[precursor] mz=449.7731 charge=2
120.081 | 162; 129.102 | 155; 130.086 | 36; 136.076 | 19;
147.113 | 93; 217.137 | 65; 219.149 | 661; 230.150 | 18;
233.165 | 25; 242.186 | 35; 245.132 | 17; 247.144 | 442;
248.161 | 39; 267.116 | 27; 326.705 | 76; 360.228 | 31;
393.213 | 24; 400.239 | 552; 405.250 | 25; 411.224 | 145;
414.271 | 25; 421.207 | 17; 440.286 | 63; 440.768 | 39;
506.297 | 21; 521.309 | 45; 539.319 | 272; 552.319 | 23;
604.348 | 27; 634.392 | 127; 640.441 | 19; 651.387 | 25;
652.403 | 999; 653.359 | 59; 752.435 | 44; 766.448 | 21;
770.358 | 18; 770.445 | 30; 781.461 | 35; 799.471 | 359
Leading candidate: VFIKYTK
Conf.: 99%
Calculated monoisotopic mass: 897.5324 Da | Precursor error: -0.8 ppm | Share of listed intensity explained: 92% | Bond coverage: 6 of 6 | Observed mass: 897.532 Da | Order not shown by the fragments: none
Peak annotations: 120.081 = immonium F, 129.102 = y1-H2O, 130.086 = y1-NH3, 136.076 = immonium Y, 147.113 = y1, 219.149 = a2, 230.150 = y2-H2O, 242.186 = internal IK, 247.144 = b2, 248.161 = y2, 326.705 = y5++, 360.228 = b3, 393.213 = y3-H2O, 400.239 = y6++, 405.250 = internal IKY, 411.224 = y3, 440.768 = precursor-H2O++, 506.297 = internal IKYT, 521.309 = y4-H2O, 539.319 = y4, 552.319 = internal FIKY, 634.392 = y5-H2O, 651.387 = b5, 652.403 = y5, 752.435 = b6, 781.461 = y6-H2O, 799.471 = y6

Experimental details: Recorded for this sample: run type: standard. For these spectra the fragmentation method was HCD. Material: synthetic peptides.